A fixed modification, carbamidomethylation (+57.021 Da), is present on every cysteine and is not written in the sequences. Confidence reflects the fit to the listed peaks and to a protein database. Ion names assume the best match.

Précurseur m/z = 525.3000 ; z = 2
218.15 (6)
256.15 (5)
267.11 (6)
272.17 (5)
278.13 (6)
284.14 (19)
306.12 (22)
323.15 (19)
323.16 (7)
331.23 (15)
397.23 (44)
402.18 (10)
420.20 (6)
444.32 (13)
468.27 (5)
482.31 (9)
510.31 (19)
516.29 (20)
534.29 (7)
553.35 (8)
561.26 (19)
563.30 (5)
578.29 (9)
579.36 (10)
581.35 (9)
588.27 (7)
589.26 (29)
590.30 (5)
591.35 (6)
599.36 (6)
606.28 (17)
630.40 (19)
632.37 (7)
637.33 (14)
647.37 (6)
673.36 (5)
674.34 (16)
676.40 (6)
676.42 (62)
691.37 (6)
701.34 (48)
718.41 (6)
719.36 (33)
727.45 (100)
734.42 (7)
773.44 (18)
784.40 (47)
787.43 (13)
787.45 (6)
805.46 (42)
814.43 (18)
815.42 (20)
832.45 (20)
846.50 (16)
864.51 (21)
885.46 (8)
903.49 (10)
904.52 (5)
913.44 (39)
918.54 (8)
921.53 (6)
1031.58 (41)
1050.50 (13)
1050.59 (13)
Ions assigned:
| m/z | ion |
|---|---|
| 218.15 | y2 |
| 331.23 | y3 |
| 444.32 | y4 |
| 630.40 | y5 |
| 727.45 | y6 |
| 864.51 | y7 |
| 921.53 | y8 |
| 323.15 | b3 |
| 420.20 | b4 |
| 606.28 | b5 |
| 719.36 | b6 |
| 832.45 | b7 |
| 903.49 | b8 |
| 306.12 | b3-NH3 |
| 588.27 | b5-H2O |
| 589.26 | b5-NH3 |
| 814.43 | b7-H2O |
| 815.42 | b7-NH3 |
| 578.29 | a5 |
| 691.37 | a6 |
| 516.29 | p-H2O(2+) |
| 256.15 | internal PW-CO |
| 284.14 | internal PW |
| 397.23 | internal PWL |
| 510.31 | internal PWLL |
| 534.29 | internal HPWL |
| 581.35 | internal PWLLA |
Candidate peptides:
  QGHPWLLAK	almost certain
Mass error: +3.5 ppm; Bond coverage: 8 of 8; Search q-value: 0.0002; Order taken from the database: none

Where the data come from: Organism of origin: Adineta vaga. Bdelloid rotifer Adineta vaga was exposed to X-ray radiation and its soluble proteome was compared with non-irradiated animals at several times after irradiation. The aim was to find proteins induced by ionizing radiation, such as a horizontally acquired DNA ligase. The protease here was trypsin. Recorded on timsTOF Pro.